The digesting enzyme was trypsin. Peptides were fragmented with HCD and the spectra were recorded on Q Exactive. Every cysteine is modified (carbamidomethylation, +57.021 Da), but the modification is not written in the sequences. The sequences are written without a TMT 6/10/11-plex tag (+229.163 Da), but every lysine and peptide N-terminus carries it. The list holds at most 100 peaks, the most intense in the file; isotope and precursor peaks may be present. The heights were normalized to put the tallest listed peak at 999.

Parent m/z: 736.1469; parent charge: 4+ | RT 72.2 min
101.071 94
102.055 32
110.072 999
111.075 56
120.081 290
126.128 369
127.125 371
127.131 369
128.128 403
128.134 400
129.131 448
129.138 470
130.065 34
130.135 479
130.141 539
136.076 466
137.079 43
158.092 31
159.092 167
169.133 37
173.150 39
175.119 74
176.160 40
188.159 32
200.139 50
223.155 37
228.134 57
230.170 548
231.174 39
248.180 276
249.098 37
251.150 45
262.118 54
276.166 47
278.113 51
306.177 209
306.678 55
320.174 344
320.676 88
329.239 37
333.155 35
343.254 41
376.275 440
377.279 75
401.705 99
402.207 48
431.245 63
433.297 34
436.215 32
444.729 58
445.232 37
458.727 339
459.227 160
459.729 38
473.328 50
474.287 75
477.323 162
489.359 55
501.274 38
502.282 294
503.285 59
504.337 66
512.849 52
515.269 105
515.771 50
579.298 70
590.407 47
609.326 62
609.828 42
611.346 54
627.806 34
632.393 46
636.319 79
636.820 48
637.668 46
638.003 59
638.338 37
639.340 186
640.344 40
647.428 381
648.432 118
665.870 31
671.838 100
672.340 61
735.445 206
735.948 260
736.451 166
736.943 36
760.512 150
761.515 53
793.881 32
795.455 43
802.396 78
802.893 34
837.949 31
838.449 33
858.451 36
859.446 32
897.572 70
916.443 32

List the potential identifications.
{"SNAHYNLQNAFNLAEQHLGLTK": "99%"}

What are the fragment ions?
376.275 (y1), 477.323 (y2), 590.407 (y3), 647.428 (y4), 760.512 (y5), 897.572 (y6), 431.245 (b2), 502.282 (b3), 639.340 (b4), 320.174 (b4++), 802.396 (b5), 401.705 (b5++), 916.443 (b6), 458.727 (b6++), 515.269 (b7++), 579.298 (b8++), 636.319 (b9++), 671.838 (b10++), 627.806 (b9-NH3++), 793.881 (b12-NH3++), 474.287 (a3), 611.346 (a4), 200.139 (internal NL-CO), 223.155 (internal HL-CO), 228.134 (internal NL), 251.150 (internal HL), 262.118 (internal FN), 278.113 (internal YN), 333.155 (internal NAF), 101.071 (Q immonium), 102.055 (E immonium), 110.072 (H immonium), 120.081 (F immonium), 136.076 (Y immonium), 230.170 (tag ion), 126.128 (reporter), 127.125 (reporter), 127.131 (reporter), 128.128 (reporter), 128.134 (reporter), 129.131 (reporter), 129.138 (reporter), 130.135 (reporter), 130.141 (reporter), 111.075 (H immonium iso1), 137.079 (Y immonium iso1), 231.174 (tag ion iso1), 320.676 (b4++ iso1), 377.279 (y1 iso1), 402.207 (b5++ iso1), 459.227 (b6++ iso1), 459.729 (b6++ iso2), 503.285 (b3 iso1), 515.771 (b7++ iso1), 636.820 (b9++ iso1), 640.344 (b4 iso1), 648.432 (y4 iso1), 672.340 (b10++ iso1), 761.515 (y5 iso1)